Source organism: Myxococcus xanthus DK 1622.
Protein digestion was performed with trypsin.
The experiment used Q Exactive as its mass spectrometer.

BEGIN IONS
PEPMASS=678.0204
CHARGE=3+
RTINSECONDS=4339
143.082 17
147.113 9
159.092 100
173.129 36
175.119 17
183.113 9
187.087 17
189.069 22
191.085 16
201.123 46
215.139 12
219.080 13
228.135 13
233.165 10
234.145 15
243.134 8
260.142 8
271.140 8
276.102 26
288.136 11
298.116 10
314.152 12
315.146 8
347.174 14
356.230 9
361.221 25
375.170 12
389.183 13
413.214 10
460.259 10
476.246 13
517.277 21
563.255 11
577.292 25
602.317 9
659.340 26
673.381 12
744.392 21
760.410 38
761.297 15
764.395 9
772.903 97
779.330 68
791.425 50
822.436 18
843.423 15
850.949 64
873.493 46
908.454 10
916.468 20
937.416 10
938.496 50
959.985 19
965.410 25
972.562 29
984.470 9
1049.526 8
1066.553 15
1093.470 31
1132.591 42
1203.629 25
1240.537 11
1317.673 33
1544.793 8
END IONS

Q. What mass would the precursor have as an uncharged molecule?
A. Take the m/z, subtract 1.00728, multiply what remains by 3, and you get 2031.039 Da.

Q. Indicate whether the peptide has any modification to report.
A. Yes, report carbamidomethylation on C11.

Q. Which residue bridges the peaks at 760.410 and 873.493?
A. A gap of 113.083 fits leucine or isoleucine (L/I), residue mass 113.084.

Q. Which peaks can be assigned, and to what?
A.
147.113 → y(1)
159.092 → immonium W
173.129 → a(2)
183.113 → b(2)-H2O
189.069 → MG internal
191.085 → SM-CO internal
201.123 → b(2)
219.080 → SM internal
228.135 → IN internal
234.145 → y(2)
271.140 → GVGG internal
276.102 → SMG internal
288.136 → MGV internal
314.152 → b(3)-H2O
375.170 → SMGV internal
389.183 → b(4)
517.277 → y(4)
602.317 → y(10)++
659.340 → y(11)++
673.381 → y(5)
744.392 → y(13)++
760.410 → y(6)
764.395 → y(14)-NH3++
772.903 → y(14)++
822.436 → y(15)++
850.949 → y(16)++
873.493 → y(7)
916.468 → y(17)++
959.985 → y(18)++
972.562 → y(8)
1132.591 → y(9)
1203.629 → y(10)
1317.673 → y(11)
1544.793 → y(14)

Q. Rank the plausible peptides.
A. LSMGVGGINAC(+57.02)VISRPWSK - 99%
Likely also present: RGAYDDTWQFITTDVSR (3+), giving y(1) 175.119, y(3) 361.221, y(4) 476.246, b(5) 563.255, y(5) 577.292, b(7) 779.330, y(7) 791.425, y(8) 938.496, b(8) 965.410, y(9) 1066.553, b(9) 1093.470, b(10) 1240.537